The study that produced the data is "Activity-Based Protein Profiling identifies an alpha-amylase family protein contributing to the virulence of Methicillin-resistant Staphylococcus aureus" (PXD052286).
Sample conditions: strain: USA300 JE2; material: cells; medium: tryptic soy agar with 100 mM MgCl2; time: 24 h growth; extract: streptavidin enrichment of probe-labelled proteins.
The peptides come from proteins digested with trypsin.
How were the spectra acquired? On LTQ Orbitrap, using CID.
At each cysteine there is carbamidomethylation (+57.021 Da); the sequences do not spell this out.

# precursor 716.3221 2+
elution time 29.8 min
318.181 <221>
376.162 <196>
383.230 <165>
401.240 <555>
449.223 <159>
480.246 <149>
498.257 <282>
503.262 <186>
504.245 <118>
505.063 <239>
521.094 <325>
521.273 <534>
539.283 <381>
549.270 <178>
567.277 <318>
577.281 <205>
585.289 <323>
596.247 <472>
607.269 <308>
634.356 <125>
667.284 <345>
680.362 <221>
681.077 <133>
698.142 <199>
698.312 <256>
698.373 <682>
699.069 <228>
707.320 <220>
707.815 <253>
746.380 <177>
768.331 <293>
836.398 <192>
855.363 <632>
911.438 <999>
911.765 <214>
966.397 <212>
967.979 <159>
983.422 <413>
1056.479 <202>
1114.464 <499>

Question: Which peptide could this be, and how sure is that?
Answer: FAVMQSTAGYYGH
Assignment confidence: almost certain

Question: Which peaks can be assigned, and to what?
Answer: 376.162 = y(3), 596.247 = y(5), 667.284 = y(6), 768.331 = y(7), 855.363 = y(8), 983.422 = y(9), 1114.464 = y(10), 607.269 = y(11)²⁺, 318.181 = b(3), 449.223 = b(4), 577.281 = b(5), 836.398 = b(8), 1056.479 = b(10), 966.397 = y(9)-NH3, 707.320 = precursor-H2O²⁺, 707.815 = precursor-NH3²⁺